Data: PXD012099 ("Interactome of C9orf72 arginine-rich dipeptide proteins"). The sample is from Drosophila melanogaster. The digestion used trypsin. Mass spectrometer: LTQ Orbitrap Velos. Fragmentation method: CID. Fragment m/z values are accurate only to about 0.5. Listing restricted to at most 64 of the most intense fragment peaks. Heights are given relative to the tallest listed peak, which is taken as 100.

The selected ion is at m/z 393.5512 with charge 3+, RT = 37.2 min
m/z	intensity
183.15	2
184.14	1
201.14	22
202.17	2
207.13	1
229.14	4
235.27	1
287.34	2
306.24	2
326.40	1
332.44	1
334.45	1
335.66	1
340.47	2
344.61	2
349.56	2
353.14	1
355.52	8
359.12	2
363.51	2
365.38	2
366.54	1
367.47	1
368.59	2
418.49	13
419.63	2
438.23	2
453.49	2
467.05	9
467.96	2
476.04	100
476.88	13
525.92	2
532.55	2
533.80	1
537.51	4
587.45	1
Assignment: none found
Neutral mass: 1177.632 Da